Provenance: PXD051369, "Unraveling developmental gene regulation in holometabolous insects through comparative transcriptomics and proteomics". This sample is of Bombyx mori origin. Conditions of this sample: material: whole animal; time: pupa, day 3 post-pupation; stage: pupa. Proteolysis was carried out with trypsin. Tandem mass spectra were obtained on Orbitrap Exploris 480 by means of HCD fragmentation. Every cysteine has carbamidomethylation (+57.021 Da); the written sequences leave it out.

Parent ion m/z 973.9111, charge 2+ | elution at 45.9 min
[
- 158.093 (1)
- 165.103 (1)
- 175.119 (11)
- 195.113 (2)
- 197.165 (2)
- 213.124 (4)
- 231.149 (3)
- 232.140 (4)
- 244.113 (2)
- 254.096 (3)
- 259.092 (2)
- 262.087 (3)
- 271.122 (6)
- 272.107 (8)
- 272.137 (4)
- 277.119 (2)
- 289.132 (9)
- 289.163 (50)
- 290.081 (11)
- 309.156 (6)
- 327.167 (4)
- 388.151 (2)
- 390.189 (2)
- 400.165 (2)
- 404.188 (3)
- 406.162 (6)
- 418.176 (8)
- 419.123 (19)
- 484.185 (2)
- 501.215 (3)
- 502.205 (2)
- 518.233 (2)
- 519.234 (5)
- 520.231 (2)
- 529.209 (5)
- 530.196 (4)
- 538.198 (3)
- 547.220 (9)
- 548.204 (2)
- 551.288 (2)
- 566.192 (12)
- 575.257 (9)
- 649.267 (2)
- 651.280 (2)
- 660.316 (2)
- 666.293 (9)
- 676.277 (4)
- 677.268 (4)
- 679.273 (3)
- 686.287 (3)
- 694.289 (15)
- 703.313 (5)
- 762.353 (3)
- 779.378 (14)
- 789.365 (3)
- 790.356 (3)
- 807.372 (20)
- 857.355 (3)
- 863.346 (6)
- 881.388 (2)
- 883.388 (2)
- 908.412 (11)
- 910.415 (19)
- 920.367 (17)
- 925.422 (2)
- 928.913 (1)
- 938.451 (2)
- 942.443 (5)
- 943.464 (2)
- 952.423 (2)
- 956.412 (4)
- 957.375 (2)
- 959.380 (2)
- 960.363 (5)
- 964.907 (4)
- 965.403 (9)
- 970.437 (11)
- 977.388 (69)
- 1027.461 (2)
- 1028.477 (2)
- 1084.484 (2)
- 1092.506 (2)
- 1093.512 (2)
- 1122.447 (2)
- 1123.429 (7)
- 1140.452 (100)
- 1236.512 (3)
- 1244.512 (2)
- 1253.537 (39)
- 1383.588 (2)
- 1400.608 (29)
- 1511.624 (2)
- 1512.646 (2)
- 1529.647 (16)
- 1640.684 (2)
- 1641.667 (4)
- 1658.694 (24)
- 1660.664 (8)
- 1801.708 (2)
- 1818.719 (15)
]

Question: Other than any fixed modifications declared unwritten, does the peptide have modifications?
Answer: No reportable modification.

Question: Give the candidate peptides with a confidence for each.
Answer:
1. KCEEFIYGGCQGNDNR (99%)

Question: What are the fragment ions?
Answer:
ion	m/z
y1-NH3	158.093
y1	175.119
EE internal	259.092
CE-CO internal	262.087
b2-H2O	271.122
b2-NH3	272.107
y2-NH3	272.137
EF internal	277.119
b2	289.132
y2	289.163
CE internal	290.081
EEF-H2O internal	388.151
b3-H2O	400.165
y3	404.188
EEF internal	406.162
b3	418.176
CEE internal	419.123
y4	518.233
b4-H2O	529.209
b4-NH3	530.196
b4	547.220
CEEF internal	566.192
y5	575.257
a5	666.293
b5-H2O	676.277
b5-NH3	677.268
y6-NH3	686.287
b5	694.289
y6	703.313
a6	779.378
b6-H2O	789.365
b6	807.372
y7	863.346
y8	920.367
a7	942.443
b7-H2O	952.423
y9-H2O	959.380
y9-NH3	960.363
prec-H2O²⁺	964.907
prec-NH3²⁺	965.403
b7	970.437
y9	977.388
b8	1027.461
b9	1084.484
y10-H2O	1122.447
y10-NH3	1123.429
y10	1140.452
y11-NH3	1236.512
b10	1244.512
y11	1253.537
y12-NH3	1383.588
y12	1400.608
y13	1529.647
y14-H2O	1640.684
y14-NH3	1641.667
y14	1658.694
y15-NH3	1801.708
y15	1818.719

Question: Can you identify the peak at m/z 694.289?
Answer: m/z 694.289: b5, the first 5 residues (KCEEF), charge 1+.

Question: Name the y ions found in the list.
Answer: y1, y2, y3, y4, y5, y6, y7, y8, y9, y10, y11, y12, y13, y14 and y15.